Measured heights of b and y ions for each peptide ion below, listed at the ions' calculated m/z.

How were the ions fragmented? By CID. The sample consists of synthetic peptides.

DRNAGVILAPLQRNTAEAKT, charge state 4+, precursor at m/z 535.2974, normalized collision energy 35
Mz 160.102; rel 1; annotation y3(2+) | Mz 224.624; rel 1; annotation y4(2+) | Mz 229.111; rel 10; annotation b4(2+) | Mz 248.160; rel 3; annotation y2 |
Mz 257.622; rel 7; annotation b5(2+) | Mz 260.142; rel 1; annotation y5(2+) | Mz 272.135; rel 4; annotation b2 | Mz 297.495; rel 2; annotation y8(3+) |
Mz 307.156; rel 46; annotation b6(2+) | Mz 310.666; rel 2; annotation y6(2+) | Mz 319.198; rel 9; annotation y3 | Mz 340.181; rel 5; annotation y9(3+) |
Mz 367.688; rel 2; annotation y7(2+) | Mz 386.178; rel 13; annotation b3 | Mz 410.226; rel 6; annotation y11(3+) | Mz 445.738; rel 14; annotation y8(2+) |
Mz 468.941; rel 3; annotation b13(3+) | Mz 509.295; rel 157; annotation y14(3+) | Mz 509.767; rel 323; annotation y9(2+) | Mz 514.237; rel 78; annotation b5 |
Mz 519.277; rel 27; annotation y5 | Mz 542.318; rel 16; annotation y15(3+) | Mz 560.827; rel 7; annotation b11(2+) | Mz 561.325; rel 8; annotation y16(3+) |
Mz 564.316; rel 19; annotation b16(3+) | Mz 566.309; rel 20; annotation y10(2+) | Mz 607.331; rel 19; annotation b17(3+) | Mz 613.305; rel 377; annotation b6 |
Mz 620.325; rel 11; annotation y6 | Mz 624.857; rel 14; annotation b12(2+) | Mz 631.010; rel 15; annotation b18(3+) | Mz 650.354; rel 443; annotation y12(2+) |
Mz 702.907; rel 4; annotation b13(2+) | Mz 706.896; rel 1000; annotation y13(2+) | Mz 726.389; rel 219; annotation b7 | Mz 734.368; rel 12; annotation y7 |
Mz 763.438; rel 285; annotation y14(2+) | Mz 810.452; rel 4; annotation b15(2+) | Mz 812.973; rel 15; annotation y15(2+) | Mz 839.473; rel 49; annotation b8 |
Mz 841.483; rel 11; annotation y16(2+) | Mz 877.002; rel 1; annotation y17(2+) | Mz 890.469; rel 1; annotation y8 | Mz 910.492; rel 50; annotation b17(2+) |
Mz 910.510; rel 50; annotation b9 | Mz 946.011; rel 2; annotation b18(2+) | Mz 1010.058; rel 1; annotation b19(2+) | Mz 1018.528; rel 1; annotation y9 |
Mz 1131.612; rel 1; annotation y10 | Mz 1228.664; rel 1; annotation y11

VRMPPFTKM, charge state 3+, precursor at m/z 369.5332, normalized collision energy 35
Mz 150.058; rel 41; annotation y1 | Mz 190.104; rel 15; annotation y3(2+) | Mz 194.112; rel 123; annotation b3(2+) | Mz 242.639; rel 427; annotation b4(2+) |
Mz 256.177; rel 170; annotation b2 | Mz 263.638; rel 5; annotation y4(2+) | Mz 278.153; rel 47; annotation y2 | Mz 291.165; rel 636; annotation b5(2+) |
Mz 312.165; rel 129; annotation y5(2+) | Mz 360.691; rel 348; annotation y6(2+) | Mz 379.201; rel 482; annotation y3 | Mz 387.217; rel 1000; annotation b3 |
Mz 415.223; rel 37; annotation b7(2+) | Mz 426.211; rel 85; annotation y7(2+) | Mz 479.271; rel 121; annotation b8(2+) | Mz 484.270; rel 198; annotation b4 |
Mz 504.262; rel 38; annotation y8(2+) | Mz 526.269; rel 787; annotation y4 | Mz 581.323; rel 3; annotation b5 | Mz 623.322; rel 309; annotation y5 |
Mz 720.375; rel 18; annotation y6 | Mz 728.391; rel 10; annotation b6 | Mz 829.439; rel 10; annotation b7

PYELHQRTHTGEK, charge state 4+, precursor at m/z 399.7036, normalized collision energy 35
Mz 147.113; rel 94; annotation y1 | Mz 167.092; rel 4; annotation y3(2+) | Mz 191.099; rel 2; annotation y5(3+) | Mz 217.616; rel 31; annotation y4(2+) |
Mz 261.123; rel 69; annotation b2 | Mz 276.155; rel 12; annotation y2 | Mz 276.816; rel 10; annotation y7(3+) | Mz 286.145; rel 77; annotation y5(2+) |
Mz 319.502; rel 25; annotation y8(3+) | Mz 320.658; rel 115; annotation b5(2+) | Mz 333.177; rel 45; annotation y3 | Mz 342.510; rel 17; annotation b8(3+) |
Mz 365.188; rel 124; annotation y9(3+) | Mz 384.687; rel 96; annotation b6(2+) | Mz 388.197; rel 210; annotation b9(3+) | Mz 390.166; rel 264; annotation b3 |
Mz 414.720; rel 37; annotation y7(2+) | Mz 421.879; rel 37; annotation b10(3+) | Mz 434.225; rel 246; annotation y4 | Mz 440.886; rel 65; annotation b11(3+) |
Mz 445.897; rel 165; annotation y11(3+) | Mz 462.738; rel 27; annotation b7(2+) | Mz 478.749; rel 225; annotation y8(2+) | Mz 483.901; rel 998; annotation b12(3+) |
Mz 500.251; rel 1000; annotation y12(3+) | Mz 503.250; rel 53; annotation b4 | Mz 513.262; rel 34; annotation b8(2+) | Mz 547.279; rel 78; annotation y9(2+) |
Mz 571.283; rel 13; annotation y5 | Mz 581.791; rel 86; annotation b9(2+) | Mz 603.821; rel 120; annotation y10(2+) | Mz 632.315; rel 8; annotation b10(2+) |
Mz 640.309; rel 11; annotation b5 | Mz 660.826; rel 14; annotation b11(2+) | Mz 668.342; rel 56; annotation y11(2+) | Mz 672.331; rel 3; annotation y6 |
Mz 725.347; rel 1; annotation b12(2+) | Mz 768.367; rel 2; annotation b6 | Mz 828.432; rel 4; annotation y7 | Mz 924.469; rel 1; annotation b7 |
Mz 956.491; rel 1; annotation y8 | Mz 1025.516; rel 1; annotation b8

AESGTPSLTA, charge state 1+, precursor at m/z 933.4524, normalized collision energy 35
Mz 288.119; rel 2; annotation b3 | Mz 304.187; rel 8; annotation y3 | Mz 345.140; rel 1; annotation b4 | Mz 391.219; rel 4; annotation y4 |
Mz 446.188; rel 30; annotation b5 | Mz 488.271; rel 1000; annotation y5 | Mz 543.241; rel 62; annotation b6 | Mz 589.319; rel 37; annotation y6 |
Mz 630.273; rel 37; annotation b7 | Mz 646.341; rel 43; annotation y7 | Mz 733.373; rel 201; annotation y8 | Mz 743.357; rel 410; annotation b8 |
Mz 844.405; rel 307; annotation b9 | Mz 862.415; rel 7; annotation y9

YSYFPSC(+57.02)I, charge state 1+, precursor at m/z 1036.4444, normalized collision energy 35
Mz 292.133; rel 20; annotation y2 | Mz 379.165; rel 23; annotation y3 | Mz 414.166; rel 5; annotation b3 | Mz 476.217; rel 1000; annotation y4 |
Mz 561.234; rel 26; annotation b4 | Mz 623.286; rel 271; annotation y5 | Mz 658.287; rel 21; annotation b5 | Mz 745.319; rel 31; annotation b6 |
Mz 786.349; rel 125; annotation y6 | Mz 873.381; rel 2; annotation y7 | Mz 905.350; rel 176; annotation b7

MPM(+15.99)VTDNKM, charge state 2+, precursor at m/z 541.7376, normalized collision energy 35
Mz 229.101; rel 45; annotation b2 | Mz 254.115; rel 5; annotation y4(2+) | Mz 278.153; rel 48; annotation y2 | Mz 354.173; rel 7; annotation y6(2+) |
Mz 376.136; rel 90; annotation b3 | Mz 392.196; rel 420; annotation y3 | Mz 427.691; rel 144; annotation y7(2+) | Mz 467.212; rel 211; annotation b8(2+) |
Mz 475.204; rel 175; annotation b4 | Mz 476.217; rel 1000; annotation y8(2+) | Mz 507.223; rel 89; annotation y4 | Mz 576.252; rel 124; annotation b5 |
Mz 608.271; rel 168; annotation y5 | Mz 691.279; rel 454; annotation b6 | Mz 707.339; rel 103; annotation y6 | Mz 805.322; rel 140; annotation b7 |
Mz 854.375; rel 126; annotation y7 | Mz 933.417; rel 122; annotation b8 | Mz 951.427; rel 106; annotation y8